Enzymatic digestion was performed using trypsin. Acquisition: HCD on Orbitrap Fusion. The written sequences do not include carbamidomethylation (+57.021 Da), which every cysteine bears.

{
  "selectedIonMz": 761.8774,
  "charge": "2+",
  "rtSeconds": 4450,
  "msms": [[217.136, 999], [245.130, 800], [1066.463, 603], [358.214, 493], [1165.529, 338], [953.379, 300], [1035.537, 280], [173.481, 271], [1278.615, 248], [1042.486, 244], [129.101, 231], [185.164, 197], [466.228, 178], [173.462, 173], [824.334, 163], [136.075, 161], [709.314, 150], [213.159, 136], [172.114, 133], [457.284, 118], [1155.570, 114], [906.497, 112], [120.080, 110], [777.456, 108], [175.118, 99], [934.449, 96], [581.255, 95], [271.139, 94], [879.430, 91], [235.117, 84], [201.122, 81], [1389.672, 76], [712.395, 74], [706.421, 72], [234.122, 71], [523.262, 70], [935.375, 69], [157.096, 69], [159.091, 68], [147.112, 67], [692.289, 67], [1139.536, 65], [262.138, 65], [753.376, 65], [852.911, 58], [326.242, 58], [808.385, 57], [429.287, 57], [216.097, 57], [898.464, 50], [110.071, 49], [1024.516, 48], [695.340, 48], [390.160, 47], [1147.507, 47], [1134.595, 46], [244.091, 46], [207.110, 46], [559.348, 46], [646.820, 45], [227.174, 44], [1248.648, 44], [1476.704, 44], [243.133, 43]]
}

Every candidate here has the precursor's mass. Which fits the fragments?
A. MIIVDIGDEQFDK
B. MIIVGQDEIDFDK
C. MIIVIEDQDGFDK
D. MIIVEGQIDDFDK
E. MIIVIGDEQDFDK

It is C, MIIVIEDQDGFDK. Counting the matched b and y ions gives 8 for A, 8 for B, 13 for C, 8 for D and 9 for E.

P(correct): 0.99
Peaks accounted for: {"Imm-F": 120.080, "y1-H2O": 129.101, "y1": 147.112, "internal IV-CO": 185.164, "internal IV": 213.159, "internal DQ-CO": 216.097, "a2": 217.136, "internal II": 227.174, "internal IE": 243.133, "internal DQ": 244.091, "b2": 245.130, "y2": 262.138, "internal IIV": 326.242, "b3": 358.214, "a4": 429.287, "b4": 457.284, "y4": 466.228, "y5": 581.255, "y6-NH3": 692.289, "y6": 709.314, "y7": 824.334, "y8-H2O": 935.375, "y8": 953.379, "y9": 1066.463, "y10": 1165.529, "y11": 1278.615}